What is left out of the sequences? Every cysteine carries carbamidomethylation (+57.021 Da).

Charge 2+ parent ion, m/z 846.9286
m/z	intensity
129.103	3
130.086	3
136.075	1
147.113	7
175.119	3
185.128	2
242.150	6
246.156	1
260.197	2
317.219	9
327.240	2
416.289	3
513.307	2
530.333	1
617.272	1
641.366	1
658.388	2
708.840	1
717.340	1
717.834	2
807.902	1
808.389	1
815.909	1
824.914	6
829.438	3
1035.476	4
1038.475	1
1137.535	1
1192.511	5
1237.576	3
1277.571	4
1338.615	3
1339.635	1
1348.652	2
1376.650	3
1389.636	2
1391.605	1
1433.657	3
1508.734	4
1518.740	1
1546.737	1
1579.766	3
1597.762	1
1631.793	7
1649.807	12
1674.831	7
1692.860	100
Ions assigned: 147.113 [y1 +K] | 260.197 [y2 +I] | 317.219 [y3 +G] | 416.289 [y4 +V] | 530.333 [y5 +N] | 658.388 [y6 +Q] | 1038.475 [y9 +NE(+21.98)D] | 1237.576 [y11 +AQ] | 1338.615 [y12 +T] | 1508.734 [y14 +GL] | 1579.766 [y15 +A] | 185.128 [b2 +LA] | 242.150 [b3 +G] | 1035.476 [b10] | 1277.571 [b12 +QN] | 1376.650 [b13 +V] | 1433.657 [b14 +G] | 1546.737 [b15 +I] | 129.103 [y1-18] | 130.086 [y1-17] | 513.307 [y5-17] | 641.366 [y6-17] | 1348.652 [a13] | 1692.860 [precursor]
Call: LAGLTAQNEDQNVGIK and a sodium ion in place of a proton (+21.982 Da), position not fixed by the fragments, 90%
Precursor neutral mass: 1691.843 Da

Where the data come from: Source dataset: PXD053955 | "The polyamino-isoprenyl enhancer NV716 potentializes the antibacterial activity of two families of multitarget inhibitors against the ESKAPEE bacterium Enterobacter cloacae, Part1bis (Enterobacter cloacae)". Species: Enterobacter cloacae. Experimental condition: strain: ATCC 23355; material: cell lysate; extract: streptavidin enrichment of click-labelled proteins. The digesting enzyme was trypsin. Instrument: Q Exactive Plus. The software merged each recognised isotope cluster into one peak at charge 1.